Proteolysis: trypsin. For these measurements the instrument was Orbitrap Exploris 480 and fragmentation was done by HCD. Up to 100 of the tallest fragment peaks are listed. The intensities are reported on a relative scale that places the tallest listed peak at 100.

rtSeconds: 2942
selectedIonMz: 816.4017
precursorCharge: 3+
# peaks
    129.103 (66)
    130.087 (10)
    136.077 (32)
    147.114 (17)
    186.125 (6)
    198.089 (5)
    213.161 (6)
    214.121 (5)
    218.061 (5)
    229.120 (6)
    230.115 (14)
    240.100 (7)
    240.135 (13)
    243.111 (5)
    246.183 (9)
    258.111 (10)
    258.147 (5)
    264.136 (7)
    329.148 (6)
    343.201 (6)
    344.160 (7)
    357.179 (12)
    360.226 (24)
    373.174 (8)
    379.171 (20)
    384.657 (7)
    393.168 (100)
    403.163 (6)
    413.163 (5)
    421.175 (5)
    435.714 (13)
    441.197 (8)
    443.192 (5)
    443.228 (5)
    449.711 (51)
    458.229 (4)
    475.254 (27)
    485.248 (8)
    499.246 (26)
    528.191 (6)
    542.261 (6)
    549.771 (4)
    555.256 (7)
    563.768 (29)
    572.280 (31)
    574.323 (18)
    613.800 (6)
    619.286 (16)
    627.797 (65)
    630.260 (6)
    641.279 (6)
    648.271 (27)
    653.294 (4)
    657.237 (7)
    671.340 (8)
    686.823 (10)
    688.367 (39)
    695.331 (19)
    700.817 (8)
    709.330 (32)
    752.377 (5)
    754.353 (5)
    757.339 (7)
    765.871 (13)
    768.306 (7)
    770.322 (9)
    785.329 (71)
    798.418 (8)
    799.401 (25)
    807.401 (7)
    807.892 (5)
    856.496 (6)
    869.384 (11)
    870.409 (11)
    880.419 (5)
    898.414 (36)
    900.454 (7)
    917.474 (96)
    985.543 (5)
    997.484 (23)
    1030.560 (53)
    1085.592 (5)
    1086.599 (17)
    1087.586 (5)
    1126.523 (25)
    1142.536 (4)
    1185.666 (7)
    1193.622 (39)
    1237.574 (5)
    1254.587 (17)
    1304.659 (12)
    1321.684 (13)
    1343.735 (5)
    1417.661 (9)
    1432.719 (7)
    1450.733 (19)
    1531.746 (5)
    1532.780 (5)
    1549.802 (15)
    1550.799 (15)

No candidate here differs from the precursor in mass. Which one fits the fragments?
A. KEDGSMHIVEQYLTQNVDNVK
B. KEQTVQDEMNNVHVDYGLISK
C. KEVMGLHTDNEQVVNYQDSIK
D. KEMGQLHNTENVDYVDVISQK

It's A: KEDGSMHIVEQYLTQNVDNVK.

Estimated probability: 0.99
Fragment matches: 129.10 y(1)-H2O, 130.09 y(1)-NH3, 136.08 immonium Y, 147.11 y(1), 186.13 internal NV-CO, 213.16 internal IV, 214.12 internal NV, 229.12 internal VE, 230.12 internal TQ, 240.10 internal EQ-H2O, 240.14 b(2)-H2O, 243.11 internal QN, 246.18 y(2), 258.11 internal EQ, 258.15 b(2), 329.15 internal NVD, 343.20 y(3)-NH3, 344.16 internal TQN, 357.18 internal VEQ, 360.23 y(3), 373.17 b(3), 384.66 b(7)-NH3²⁺, 393.17 b(7)²⁺, 403.16 internal EQY-H2O, 413.16 internal GSMH, 421.18 internal EQY, 441.20 b(8)-NH3²⁺, 443.19 internal NVDN, 443.23 internal TQNV, 449.71 b(8)²⁺, 458.23 y(4)-NH3, 475.25 y(4), 499.25 b(9)²⁺, 555.26 b(10)-NH3²⁺, 563.77 b(10)²⁺, 574.32 y(5), 619.29 b(11)-NH3²⁺, 627.80 b(11)²⁺, 630.26 b(6)-H2O, 648.27 b(6), 671.34 y(6)-NH3, 688.37 y(6), 700.82 b(12)-NH3²⁺, 709.33 b(12)²⁺, 757.34 a(7), 765.87 b(13)²⁺, 768.31 b(7)-NH3, 785.33 b(7), 798.42 y(7)-H2O, 799.40 y(7)-NH3, 880.42 b(15)²⁺, 898.41 b(8), 900.45 y(8)-NH3, 917.47 y(8), 997.48 b(9), 1030.56 y(9), 1126.52 b(10), 1142.54 b(20)-NH3²⁺, 1193.62 y(10), 1254.59 b(11), 1304.66 y(11)-NH3, 1321.68 y(11), 1417.66 b(12), 1432.72 y(12)-H2O, 1450.73 y(12), 1532.78 y(13)-NH3, 1549.80 y(13), 1550.80 y(13) 13C